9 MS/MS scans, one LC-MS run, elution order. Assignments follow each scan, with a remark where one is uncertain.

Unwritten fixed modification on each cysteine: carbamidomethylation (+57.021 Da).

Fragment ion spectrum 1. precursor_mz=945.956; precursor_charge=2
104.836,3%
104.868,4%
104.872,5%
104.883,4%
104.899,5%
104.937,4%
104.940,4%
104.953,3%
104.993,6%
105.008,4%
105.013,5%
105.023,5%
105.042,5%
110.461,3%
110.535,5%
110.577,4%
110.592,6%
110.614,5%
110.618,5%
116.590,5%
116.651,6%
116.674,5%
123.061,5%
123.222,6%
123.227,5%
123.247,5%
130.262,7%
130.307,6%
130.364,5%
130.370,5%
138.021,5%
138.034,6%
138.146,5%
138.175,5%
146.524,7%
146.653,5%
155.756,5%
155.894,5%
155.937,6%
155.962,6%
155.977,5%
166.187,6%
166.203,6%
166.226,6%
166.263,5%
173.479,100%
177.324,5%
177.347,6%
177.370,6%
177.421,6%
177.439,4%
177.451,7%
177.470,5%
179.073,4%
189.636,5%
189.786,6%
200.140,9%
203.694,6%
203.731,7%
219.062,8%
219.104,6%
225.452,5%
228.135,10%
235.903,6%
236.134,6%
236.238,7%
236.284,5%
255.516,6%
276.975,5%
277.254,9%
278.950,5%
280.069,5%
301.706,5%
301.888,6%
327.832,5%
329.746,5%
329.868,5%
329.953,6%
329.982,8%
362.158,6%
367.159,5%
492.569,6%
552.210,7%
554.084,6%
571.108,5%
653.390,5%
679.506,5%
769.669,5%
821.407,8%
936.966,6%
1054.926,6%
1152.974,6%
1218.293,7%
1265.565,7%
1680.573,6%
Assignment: QVVLDAGGGSGEGASESTAAK (55%)
Marked peaks: 821.407 y9, 1265.565 y15, 228.135 b2, 200.140 a2, 936.966 precursor-H2O++

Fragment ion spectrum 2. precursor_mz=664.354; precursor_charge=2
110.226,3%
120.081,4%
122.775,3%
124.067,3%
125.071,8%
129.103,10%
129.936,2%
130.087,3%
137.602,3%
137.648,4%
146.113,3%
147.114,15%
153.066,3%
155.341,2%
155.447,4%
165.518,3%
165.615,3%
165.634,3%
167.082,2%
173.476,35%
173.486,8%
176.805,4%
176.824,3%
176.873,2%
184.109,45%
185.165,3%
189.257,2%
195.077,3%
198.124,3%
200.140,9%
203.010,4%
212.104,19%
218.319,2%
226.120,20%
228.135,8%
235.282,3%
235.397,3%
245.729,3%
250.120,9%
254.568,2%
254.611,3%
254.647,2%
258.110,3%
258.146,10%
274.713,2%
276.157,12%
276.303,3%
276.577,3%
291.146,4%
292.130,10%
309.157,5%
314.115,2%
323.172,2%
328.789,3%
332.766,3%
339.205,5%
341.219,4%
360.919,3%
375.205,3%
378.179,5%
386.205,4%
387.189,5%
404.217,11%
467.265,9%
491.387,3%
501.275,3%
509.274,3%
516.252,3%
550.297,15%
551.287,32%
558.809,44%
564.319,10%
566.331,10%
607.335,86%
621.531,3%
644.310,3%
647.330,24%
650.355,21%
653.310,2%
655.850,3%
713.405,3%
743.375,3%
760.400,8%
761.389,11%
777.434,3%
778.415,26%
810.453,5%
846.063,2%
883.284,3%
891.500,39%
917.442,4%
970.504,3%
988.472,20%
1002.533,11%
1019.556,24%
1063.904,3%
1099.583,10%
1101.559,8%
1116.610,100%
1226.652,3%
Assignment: NPPQLQVFQEK (99%)
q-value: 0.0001
Species: Nitratidesulfovibrio vulgaris
Marked peaks: 147.114 y1, 276.157 y2, 404.217 y3, 551.287 y4, 650.355 y5, 778.415 y6, 891.500 y7, 1019.556 y8, 1116.610 y9, 558.809 y9++, 607.335 y10++, 212.104 b2, 309.157 b3, 550.297 b5, 777.434 b7, 129.103 y1-H2O, 130.087 y1-NH3, 258.146 y2-H2O, 386.205 y3-H2O, 387.189 y3-NH3, 761.389 y6-NH3, 1002.533 y8-NH3, 501.275 y8-H2O++, 1099.583 y9-NH3, 195.077 b2-NH3, 291.146 b3-H2O, 292.130 b3-NH3, 760.400 b7-NH3, 184.109 a2, 655.850 precursor-NH3++, 198.124 int PQ-CO, 200.140 int QV-CO, 226.120 int PQ, 228.135 int QV, 258.110 int QE, 323.172 int PPQ, 339.205 int PQL, 341.219 int LQV, 375.205 int QVF, 467.265 int PQLQ, 564.319 int PPQLQ, 566.331 int PQLQV, 713.405 int PQLQVF, 120.081 F immonium

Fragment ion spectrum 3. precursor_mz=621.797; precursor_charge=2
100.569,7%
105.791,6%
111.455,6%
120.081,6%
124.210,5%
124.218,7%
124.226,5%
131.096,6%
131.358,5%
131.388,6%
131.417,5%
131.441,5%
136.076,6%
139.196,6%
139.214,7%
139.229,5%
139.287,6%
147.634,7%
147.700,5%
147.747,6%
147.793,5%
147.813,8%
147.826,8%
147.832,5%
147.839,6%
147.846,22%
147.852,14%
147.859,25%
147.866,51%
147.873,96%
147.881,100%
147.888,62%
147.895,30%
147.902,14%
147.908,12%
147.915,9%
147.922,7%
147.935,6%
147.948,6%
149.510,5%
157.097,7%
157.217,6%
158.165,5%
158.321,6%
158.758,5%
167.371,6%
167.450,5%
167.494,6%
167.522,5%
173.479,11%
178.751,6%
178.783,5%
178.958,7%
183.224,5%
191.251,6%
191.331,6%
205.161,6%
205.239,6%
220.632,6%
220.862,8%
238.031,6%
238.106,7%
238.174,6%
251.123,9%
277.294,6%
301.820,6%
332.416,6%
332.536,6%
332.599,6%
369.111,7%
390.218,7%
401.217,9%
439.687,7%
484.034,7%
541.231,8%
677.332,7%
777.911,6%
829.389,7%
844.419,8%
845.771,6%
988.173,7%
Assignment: MFTSVADACLK (60%)
Marked peaks: 677.332 y6, 251.123 a2, 120.081 F immonium

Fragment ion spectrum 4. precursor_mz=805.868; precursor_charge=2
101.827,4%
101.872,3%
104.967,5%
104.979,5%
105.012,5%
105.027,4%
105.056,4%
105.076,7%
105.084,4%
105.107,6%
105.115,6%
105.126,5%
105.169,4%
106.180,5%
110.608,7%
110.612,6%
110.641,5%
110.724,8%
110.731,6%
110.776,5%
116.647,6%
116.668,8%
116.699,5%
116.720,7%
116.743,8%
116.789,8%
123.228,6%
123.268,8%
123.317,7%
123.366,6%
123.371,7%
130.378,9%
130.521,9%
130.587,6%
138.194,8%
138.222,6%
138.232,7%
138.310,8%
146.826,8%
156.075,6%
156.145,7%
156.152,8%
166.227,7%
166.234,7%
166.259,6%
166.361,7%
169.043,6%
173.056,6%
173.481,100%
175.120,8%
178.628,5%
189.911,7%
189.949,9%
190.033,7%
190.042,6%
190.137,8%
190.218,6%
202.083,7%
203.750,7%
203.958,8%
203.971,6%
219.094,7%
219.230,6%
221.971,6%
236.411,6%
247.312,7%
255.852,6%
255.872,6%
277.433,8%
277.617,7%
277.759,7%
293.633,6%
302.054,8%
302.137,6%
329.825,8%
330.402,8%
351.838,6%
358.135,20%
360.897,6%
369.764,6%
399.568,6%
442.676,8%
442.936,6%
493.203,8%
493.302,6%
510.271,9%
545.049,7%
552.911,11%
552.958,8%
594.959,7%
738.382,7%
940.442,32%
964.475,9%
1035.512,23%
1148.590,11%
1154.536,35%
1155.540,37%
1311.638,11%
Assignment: DGQGVDVSDDISTFR (90%)
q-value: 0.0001
Species: Nitratidesulfovibrio vulgaris
Marked peaks: 175.120 y1, 510.271 y4, 738.382 y6, 940.442 y8, 1154.536 y10, 173.056 b2, 358.135 b4, 1155.540 y10 isotope

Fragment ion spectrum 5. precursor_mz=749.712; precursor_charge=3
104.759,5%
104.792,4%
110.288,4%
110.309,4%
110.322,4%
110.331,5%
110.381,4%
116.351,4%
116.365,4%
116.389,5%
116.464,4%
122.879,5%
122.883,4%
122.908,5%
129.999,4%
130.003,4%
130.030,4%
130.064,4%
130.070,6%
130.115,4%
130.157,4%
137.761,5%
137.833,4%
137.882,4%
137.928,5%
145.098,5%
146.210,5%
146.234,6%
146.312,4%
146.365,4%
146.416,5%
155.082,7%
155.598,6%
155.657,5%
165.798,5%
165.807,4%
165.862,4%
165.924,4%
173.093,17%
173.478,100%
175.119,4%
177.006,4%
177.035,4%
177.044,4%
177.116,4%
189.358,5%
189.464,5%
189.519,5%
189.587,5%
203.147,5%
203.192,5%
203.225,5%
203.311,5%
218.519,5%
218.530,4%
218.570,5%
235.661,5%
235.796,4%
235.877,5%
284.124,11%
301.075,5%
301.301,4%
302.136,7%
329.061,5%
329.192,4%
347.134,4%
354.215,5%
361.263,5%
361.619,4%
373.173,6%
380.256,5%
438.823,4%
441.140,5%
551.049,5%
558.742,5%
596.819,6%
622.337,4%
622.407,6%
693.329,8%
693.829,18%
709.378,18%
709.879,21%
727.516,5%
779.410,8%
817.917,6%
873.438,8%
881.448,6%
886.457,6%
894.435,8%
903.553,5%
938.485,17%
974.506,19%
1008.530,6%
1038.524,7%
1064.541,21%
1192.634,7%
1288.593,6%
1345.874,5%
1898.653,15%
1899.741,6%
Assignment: ATEALQTDPQKGLDTFEVQR (99%)
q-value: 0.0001
Species: Nitratidesulfovibrio vulgaris
Marked peaks: 175.119 y1, 779.410 y6, 894.435 y7, 1064.541 y9, 1192.634 y10, 596.819 y10++, 709.378 y12++, 881.448 y15++, 173.093 b2, 302.136 b3, 373.173 b4, 155.082 b2-H2O, 284.124 b3-H2O, 145.098 a2, 709.879 y12++ isotope

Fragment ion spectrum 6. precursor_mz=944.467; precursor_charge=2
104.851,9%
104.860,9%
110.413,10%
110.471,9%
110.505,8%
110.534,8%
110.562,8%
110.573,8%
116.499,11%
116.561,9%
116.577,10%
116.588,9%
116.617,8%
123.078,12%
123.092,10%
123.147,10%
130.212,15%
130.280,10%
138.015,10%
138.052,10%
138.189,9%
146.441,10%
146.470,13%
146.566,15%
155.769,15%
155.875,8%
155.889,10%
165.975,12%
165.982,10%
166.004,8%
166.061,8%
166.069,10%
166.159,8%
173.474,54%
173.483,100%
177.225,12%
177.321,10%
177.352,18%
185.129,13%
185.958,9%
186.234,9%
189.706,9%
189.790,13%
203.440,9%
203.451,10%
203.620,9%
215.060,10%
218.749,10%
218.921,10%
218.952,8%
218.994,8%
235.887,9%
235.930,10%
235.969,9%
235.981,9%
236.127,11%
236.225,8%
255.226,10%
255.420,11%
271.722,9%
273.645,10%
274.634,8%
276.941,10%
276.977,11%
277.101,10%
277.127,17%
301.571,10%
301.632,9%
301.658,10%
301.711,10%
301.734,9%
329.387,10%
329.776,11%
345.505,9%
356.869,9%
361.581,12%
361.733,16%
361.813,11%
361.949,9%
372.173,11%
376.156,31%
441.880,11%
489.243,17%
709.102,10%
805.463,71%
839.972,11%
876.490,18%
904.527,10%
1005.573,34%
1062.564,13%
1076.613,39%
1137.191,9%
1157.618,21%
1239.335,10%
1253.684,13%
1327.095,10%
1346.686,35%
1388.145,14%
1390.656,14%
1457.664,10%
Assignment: LAGQGDPGMGGAPAGDLYLK (60%)
Marked peaks: 876.490 y8, 1346.686 y14, 185.129 b2

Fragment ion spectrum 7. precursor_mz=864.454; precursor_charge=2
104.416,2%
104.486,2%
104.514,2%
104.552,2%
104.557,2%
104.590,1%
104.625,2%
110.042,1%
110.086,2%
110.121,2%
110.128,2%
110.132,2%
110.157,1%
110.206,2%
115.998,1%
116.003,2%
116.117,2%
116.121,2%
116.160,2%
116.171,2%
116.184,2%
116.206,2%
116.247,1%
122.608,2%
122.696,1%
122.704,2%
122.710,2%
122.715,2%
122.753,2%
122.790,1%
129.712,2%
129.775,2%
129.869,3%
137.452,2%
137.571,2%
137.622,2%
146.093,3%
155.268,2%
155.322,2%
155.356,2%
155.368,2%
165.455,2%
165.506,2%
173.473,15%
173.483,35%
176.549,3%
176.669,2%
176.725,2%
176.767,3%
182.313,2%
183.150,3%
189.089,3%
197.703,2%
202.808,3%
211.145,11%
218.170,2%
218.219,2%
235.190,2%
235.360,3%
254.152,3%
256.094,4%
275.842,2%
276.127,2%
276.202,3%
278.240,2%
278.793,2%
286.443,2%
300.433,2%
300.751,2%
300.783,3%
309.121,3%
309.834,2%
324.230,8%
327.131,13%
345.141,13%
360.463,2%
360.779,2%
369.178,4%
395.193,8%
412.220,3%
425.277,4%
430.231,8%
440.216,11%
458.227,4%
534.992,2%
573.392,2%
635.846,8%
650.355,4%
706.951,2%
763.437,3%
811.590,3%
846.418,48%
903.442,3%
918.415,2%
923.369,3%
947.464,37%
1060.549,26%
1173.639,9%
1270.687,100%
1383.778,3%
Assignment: ADGTLPLLTPMSEVAGR (90%)
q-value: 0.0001
Species: Nitratidesulfovibrio vulgaris
Marked peaks: 846.418 y8, 947.464 y9, 1060.549 y10, 1173.639 y11, 1270.687 y12, 635.846 y12++, 1383.778 y13, 345.141 b4, 458.227 b5, 327.131 b4-H2O, 440.216 b5-H2O, 650.355 b7-H2O, 763.437 b8-H2O, 430.231 a5, 183.150 int LP-CO, 211.145 int LP, 324.230 int LPL, 425.277 int TLPL

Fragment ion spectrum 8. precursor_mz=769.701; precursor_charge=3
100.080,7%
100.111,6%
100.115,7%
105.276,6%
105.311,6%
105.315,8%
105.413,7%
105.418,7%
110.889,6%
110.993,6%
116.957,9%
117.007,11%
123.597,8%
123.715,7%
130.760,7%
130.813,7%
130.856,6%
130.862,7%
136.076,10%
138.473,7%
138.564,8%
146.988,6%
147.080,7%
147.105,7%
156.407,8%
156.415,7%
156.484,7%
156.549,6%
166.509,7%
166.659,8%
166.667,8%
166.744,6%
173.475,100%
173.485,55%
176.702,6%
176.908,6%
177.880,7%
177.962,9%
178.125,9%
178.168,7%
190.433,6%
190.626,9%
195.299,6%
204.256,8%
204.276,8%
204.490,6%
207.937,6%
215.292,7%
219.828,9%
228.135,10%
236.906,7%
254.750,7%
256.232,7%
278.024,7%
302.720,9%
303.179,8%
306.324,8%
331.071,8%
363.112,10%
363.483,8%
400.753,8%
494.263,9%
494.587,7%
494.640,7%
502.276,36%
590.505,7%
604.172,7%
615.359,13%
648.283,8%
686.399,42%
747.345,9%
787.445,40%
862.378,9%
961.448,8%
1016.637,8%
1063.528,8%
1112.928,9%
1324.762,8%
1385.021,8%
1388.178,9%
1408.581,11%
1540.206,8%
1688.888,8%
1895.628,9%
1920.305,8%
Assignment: AFYEHVDVTDDDLTALAQQR (90%)
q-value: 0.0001
Species: Nitratidesulfovibrio vulgaris
Marked peaks: 303.179 y2, 502.276 y4, 615.359 y5, 686.399 y6, 787.445 y7, 648.283 b5, 747.345 b6, 862.378 b7, 961.448 b8, 136.076 Y immonium

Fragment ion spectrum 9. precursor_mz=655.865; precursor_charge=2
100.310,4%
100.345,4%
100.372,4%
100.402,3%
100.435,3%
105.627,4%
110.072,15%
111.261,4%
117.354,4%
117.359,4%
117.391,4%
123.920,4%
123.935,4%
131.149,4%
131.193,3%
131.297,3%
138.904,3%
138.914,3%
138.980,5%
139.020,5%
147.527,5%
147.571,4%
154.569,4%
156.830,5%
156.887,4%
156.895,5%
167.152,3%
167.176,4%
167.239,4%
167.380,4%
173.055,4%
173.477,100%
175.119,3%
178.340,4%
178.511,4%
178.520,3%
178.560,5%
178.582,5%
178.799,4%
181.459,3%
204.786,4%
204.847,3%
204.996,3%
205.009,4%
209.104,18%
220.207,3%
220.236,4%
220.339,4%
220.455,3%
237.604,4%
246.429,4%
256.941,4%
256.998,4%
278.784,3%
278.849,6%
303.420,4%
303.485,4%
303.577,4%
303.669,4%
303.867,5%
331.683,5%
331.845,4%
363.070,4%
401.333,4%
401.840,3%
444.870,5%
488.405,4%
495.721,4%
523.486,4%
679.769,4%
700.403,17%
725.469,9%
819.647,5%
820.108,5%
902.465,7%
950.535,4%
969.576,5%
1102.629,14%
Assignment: HAYDVPAVLGIR (90%)
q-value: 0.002
Species: Nitratidesulfovibrio vulgaris
Marked peaks: 175.119 y1, 725.469 y7, 1102.629 y10, 209.104 b2, 110.072 H immonium

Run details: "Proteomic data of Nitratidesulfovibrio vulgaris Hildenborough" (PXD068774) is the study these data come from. Species of origin: Nitratidesulfovibrio vulgaris str. Hildenborough. Experimental condition: strain: Hildenborough DSM 644; material: whole cell pellet; treatment: no sulfamethoxazole; dose: 0 µM; medium: hydrogen, acetate, sulfate; time: day 31, late stationary phase; extract: tryptic digest of crude extract. Digestion protease: trypsin. These are HCD spectra acquired on Orbitrap Fusion.